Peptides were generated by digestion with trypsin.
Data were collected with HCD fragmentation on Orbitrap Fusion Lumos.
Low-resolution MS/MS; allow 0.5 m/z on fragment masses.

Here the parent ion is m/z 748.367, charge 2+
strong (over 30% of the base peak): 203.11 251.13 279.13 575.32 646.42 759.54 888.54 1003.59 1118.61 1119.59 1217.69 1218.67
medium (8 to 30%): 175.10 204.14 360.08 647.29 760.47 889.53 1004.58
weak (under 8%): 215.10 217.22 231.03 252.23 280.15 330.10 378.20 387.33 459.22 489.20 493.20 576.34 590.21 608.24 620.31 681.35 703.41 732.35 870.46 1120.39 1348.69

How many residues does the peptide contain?
It contains 13 residues.

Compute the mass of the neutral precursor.
1494.719 Da, calculated as (m/z − 1.00728) × 2.

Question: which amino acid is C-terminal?
R (arginine).

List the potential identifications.
FMVDDEIAGMVLR (confident)

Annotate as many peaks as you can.
| m/z | ion |
|---|---|
| 175.10 | y(1) |
| 387.33 | y(3) |
| 575.32 | y(5) |
| 646.42 | y(6) |
| 759.54 | y(7) |
| 888.54 | y(8) |
| 1003.59 | y(9) |
| 1118.61 | y(10) |
| 1217.69 | y(11) |
| 1348.69 | y(12) |
| 279.13 | b(2) |
| 378.20 | b(3) |
| 493.20 | b(4) |
| 608.24 | b(5) |
| 870.46 | y(8)-H2O |
| 360.08 | b(3)-H2O |
| 590.21 | b(5)-H2O |
| 251.13 | a(2) |
| 576.34 | y(5) M+1 |
| 647.29 | y(6) M+1 |
| 760.47 | y(7) M+1 |
| 889.53 | y(8) M+1 |
| 1004.58 | y(9) M+1 |
| 1119.59 | y(10) M+1 |
| 1218.67 | y(11) M+1 |

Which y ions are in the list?
y1, y3, y5, y6, y7, y8, y9, y10, y11 and y12.

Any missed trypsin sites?
No, none.

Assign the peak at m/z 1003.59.
Ion y(9) is the peak at m/z 1003.59: the last 9 residues (DEIAGMVLR), charge 1+.